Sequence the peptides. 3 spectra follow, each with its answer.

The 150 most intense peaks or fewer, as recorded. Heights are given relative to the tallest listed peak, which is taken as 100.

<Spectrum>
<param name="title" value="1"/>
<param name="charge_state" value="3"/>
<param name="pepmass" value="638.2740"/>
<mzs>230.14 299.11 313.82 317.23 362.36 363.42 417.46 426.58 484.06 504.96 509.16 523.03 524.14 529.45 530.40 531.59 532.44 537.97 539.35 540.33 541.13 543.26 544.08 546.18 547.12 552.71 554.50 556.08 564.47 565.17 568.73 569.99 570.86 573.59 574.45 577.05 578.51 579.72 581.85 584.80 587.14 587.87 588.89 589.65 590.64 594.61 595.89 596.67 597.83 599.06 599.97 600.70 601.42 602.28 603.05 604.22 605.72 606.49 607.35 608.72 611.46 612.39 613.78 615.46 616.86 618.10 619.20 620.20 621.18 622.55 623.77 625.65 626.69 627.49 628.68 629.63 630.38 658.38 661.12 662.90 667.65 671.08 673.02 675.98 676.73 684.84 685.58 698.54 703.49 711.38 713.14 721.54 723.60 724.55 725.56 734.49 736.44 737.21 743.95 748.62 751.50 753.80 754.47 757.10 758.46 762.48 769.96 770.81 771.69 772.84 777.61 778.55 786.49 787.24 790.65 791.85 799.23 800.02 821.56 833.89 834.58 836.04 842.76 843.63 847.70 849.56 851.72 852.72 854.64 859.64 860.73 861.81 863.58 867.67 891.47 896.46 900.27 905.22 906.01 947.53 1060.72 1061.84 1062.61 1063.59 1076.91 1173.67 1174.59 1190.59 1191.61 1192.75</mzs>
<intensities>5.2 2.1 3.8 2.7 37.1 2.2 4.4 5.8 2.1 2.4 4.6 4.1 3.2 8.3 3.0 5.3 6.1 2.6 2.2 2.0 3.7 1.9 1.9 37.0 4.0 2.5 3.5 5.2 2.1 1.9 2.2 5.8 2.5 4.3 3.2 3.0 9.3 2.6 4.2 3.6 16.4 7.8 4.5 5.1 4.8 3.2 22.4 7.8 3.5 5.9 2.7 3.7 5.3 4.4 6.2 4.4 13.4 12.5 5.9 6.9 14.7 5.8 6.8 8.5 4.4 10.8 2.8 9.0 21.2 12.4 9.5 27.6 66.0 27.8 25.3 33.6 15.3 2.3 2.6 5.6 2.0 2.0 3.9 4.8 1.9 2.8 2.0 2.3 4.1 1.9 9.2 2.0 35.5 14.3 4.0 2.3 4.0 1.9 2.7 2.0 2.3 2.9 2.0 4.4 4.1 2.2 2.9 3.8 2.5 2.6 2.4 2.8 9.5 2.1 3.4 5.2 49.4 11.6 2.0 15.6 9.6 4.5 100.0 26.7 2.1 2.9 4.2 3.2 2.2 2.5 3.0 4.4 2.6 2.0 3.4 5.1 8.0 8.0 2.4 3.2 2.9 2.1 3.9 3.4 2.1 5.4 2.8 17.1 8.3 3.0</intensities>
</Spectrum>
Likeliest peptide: NDSGDYHASDQPPPQER - high
Mods: none; Bonds covered: 8 of 16; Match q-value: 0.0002
Interpreted peaks:
y4	529.45
y5	626.69
y6	723.60
y6^2	362.36
y12^2	713.14
y14^2	799.23
y15^2	842.76
b3	317.23
b9	947.53
b10	1062.61
b11	1190.59
b11^2	595.89
y7-17	834.58
y11-18^2	622.55
b11-18^2	587.14
y4 M+1	530.40
y6 M+1	724.55
b11 M+1	1191.61

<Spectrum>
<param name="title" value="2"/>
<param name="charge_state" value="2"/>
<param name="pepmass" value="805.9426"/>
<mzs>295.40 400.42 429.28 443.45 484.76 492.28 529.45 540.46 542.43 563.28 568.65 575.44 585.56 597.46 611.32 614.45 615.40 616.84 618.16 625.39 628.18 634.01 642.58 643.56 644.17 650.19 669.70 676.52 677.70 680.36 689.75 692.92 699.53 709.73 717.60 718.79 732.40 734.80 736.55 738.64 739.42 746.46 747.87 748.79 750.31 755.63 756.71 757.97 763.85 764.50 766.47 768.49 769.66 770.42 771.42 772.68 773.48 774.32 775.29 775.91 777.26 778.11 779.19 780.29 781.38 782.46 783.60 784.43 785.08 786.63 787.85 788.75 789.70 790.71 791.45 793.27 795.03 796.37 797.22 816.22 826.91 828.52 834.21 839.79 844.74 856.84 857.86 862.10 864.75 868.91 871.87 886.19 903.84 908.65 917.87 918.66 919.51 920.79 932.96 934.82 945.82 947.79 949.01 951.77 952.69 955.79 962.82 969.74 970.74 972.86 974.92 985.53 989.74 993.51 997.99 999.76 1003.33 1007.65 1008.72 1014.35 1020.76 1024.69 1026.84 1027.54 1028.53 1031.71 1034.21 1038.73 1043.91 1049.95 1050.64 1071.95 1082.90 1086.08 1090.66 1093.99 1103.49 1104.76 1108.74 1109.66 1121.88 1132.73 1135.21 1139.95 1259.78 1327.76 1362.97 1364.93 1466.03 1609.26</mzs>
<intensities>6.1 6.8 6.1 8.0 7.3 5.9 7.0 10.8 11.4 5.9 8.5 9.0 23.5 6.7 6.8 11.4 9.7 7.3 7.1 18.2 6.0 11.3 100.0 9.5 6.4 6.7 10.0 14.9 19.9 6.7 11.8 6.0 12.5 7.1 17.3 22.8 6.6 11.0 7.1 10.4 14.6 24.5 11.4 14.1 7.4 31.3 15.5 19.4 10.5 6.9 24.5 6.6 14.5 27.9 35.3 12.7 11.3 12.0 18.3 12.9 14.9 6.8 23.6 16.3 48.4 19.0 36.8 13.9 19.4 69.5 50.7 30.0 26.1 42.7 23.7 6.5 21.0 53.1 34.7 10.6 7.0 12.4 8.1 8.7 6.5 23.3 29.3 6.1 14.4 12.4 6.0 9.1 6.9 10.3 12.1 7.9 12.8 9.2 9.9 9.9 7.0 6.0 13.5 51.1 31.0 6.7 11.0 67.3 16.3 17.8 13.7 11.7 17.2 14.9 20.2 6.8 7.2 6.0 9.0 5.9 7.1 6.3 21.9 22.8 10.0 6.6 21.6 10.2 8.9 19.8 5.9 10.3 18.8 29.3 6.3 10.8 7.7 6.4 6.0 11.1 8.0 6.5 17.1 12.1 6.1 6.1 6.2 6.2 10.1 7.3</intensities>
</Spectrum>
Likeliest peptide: DANEVLLTLGPEALR - fairly high
Mods: none; Bonds covered: 6 of 14; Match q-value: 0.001
Interpreted peaks:
y5	585.56
y6	642.58
y7	755.63
y9	969.74
y10	1082.90
y14^2	748.79
b5	529.45
b10	1026.84
b6-17	625.39
b10-18	1008.72
a6	614.45
y7-17 or b7-17	738.64
b9-18 or y9-18	951.77
y6 M+1	643.56
y7 M+1	756.71
y9 M+1	970.74

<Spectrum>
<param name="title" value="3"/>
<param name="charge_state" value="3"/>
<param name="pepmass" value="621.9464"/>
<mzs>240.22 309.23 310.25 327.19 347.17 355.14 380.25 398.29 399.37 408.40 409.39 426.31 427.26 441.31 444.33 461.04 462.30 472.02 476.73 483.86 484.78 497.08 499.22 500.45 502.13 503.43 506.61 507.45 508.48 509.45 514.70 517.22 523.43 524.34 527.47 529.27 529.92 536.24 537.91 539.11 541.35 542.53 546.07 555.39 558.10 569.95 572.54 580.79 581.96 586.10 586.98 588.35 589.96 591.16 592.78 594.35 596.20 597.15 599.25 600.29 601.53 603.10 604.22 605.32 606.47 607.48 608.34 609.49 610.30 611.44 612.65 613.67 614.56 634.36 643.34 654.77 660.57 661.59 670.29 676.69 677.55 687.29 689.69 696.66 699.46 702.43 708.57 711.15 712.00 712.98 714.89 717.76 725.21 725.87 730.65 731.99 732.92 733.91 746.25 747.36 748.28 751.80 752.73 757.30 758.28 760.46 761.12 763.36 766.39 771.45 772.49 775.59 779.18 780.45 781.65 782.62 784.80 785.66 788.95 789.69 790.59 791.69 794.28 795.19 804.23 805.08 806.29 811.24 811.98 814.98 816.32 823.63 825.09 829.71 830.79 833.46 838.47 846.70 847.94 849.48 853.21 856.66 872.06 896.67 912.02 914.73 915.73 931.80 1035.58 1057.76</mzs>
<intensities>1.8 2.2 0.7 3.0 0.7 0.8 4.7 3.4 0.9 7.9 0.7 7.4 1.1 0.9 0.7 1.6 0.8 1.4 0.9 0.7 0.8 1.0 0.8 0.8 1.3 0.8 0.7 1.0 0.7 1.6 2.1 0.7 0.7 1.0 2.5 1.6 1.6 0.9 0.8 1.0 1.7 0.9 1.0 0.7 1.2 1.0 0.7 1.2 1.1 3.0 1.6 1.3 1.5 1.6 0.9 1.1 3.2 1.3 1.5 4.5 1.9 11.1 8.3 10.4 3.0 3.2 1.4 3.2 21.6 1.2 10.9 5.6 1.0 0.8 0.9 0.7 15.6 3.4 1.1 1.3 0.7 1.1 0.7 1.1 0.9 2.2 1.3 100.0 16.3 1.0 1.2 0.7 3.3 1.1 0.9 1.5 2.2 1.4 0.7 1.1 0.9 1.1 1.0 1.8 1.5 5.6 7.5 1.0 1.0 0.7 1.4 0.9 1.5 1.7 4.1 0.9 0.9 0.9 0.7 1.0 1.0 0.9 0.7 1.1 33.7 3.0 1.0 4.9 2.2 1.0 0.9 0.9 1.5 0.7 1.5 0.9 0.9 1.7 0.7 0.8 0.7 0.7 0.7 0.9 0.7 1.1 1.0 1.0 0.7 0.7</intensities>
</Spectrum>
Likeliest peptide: EQSVTDFDDHLDDISK - fairly high
Mods: none; Bonds covered: 5 of 15; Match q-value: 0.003
Interpreted peaks:
y10^2	603.10
y11^2	660.57
y12^2	711.15
y13^2	760.46
y14^2	804.23
b3-18	327.19
b4-18	426.31
b4-18 M+1	427.26

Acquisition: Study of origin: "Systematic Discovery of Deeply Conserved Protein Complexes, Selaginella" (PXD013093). The sample derives from Selaginella moellendorffii. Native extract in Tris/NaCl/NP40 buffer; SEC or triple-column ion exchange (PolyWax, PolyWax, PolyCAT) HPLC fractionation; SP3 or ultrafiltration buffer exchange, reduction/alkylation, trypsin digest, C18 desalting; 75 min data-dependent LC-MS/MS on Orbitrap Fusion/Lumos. Digestion protease: trypsin. Data were collected on Orbitrap Fusion Lumos. Fragment tolerance: 0.5 m/z.